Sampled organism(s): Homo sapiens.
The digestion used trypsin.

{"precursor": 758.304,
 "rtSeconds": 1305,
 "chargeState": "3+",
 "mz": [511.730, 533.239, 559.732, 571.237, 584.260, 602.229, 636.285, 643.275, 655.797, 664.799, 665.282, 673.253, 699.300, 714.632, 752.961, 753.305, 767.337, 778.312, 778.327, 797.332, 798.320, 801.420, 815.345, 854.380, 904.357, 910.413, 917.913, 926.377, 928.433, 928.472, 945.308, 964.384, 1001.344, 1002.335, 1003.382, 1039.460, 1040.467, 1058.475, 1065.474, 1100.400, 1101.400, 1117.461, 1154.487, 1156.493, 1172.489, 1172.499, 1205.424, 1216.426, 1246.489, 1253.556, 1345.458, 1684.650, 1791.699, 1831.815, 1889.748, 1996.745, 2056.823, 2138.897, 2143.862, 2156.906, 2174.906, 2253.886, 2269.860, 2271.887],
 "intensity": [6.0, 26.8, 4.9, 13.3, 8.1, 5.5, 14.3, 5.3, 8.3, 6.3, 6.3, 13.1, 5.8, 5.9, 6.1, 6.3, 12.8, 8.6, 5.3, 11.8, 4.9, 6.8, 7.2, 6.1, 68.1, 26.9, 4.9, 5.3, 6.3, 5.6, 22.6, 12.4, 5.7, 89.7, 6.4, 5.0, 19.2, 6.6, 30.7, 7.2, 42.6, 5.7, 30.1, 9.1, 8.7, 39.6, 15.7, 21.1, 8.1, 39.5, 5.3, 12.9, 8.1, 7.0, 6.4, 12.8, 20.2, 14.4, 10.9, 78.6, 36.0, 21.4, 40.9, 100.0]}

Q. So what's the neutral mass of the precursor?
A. First m/z − 1.00728, then × 3: 2271.890 Da.

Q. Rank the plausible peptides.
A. ESEDKPEIEDVGS(ph)DEEEEK, confident, 99%

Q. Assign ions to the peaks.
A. 1002.335: y8 | 904.357: y8-H3PO4 | 1101.400: y9 | 1172.499: b10 | 1253.556: b11-H2O | 1154.487: b10-H2O | 910.413: b8-H2O | 945.308: y7 | 1216.426: y10 | 2056.823: y17 | 636.285: b11 2+ | 571.237: b5-H2O | 1684.650: y14 | 964.384: y16 2+ | 797.332: b7-H2O | 2143.862: y18 | 778.312: y6 | 655.797: b12-H2O 2+ | 584.260: internal-PEIED | 815.345: b7 | 928.433: b8 | 664.799: b12 2+ | 699.300: b13-H3PO4 2+ | 1345.458: y11 | 1039.460: b9-H2O | 559.732: y10-H3PO4 2+ | 798.320: b7-NH3